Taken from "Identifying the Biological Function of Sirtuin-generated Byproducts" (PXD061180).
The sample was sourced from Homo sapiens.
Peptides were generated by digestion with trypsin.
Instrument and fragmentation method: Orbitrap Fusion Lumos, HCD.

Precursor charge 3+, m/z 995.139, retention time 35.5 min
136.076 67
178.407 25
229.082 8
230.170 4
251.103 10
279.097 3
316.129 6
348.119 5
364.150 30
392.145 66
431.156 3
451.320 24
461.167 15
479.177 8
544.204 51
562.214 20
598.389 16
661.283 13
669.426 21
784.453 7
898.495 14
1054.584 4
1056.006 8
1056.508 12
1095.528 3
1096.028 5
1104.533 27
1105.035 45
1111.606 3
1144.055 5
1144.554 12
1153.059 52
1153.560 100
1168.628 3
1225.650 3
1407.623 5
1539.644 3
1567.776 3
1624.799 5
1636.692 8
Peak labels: 451.320 = y1 +K[+304.2071]; 598.389 = y2 +F; 669.426 = y3 +A; 784.453 = y4 +D; 898.495 = y5 +N; 1054.584 = y7 +GV; 1111.606 = y8 +G; 1168.628 = y9 +G; 1225.650 = y10 +G; 1567.776 = y16; 1624.799 = y17 +G; 1056.006 = y23^2; 1104.533 = y24^2 +P; 1153.059 = y25^2 +P; 229.082 = b2 +[+42.0106]-AD; 392.145 = b3 +Y; 479.177 = b4 +S; 1095.528 = y24-H2O^2; 1096.028 = y24-NH3^2; 1144.055 = y25-H2O^2; 1144.554 = y25-NH3^2; 461.167 = b4-H2O; 562.214 = b5-H2O; 661.283 = b6-H2O; 364.150 = a3; 251.103 = internal-YS; 279.097 = internal-DY; 136.076 = imm Y; 1056.508 = y23^2 13C; 1105.035 = y24^2 13C; 1153.560 = y25^2 13C
Best hit: [+42.0106]-ADYSTVPPPSSGSAGGGGGGGGGGGVNDAFK[+304.2071] 0.99
Modified residues: acetylation on the N-terminus and a TMTpro tag on K31 | Molecular formula: C120[13C]7H192N34[15N]2O47 | Monoisotopic mass: 2982.3916 Da | Protein match: Far upstream element-binding protein 1 (FUBP1, Q96AE4) | Protein's organism: Homo sapiens | Residues the ladder does not order: A1-D2, T5-V6, P9-A14, G25-V26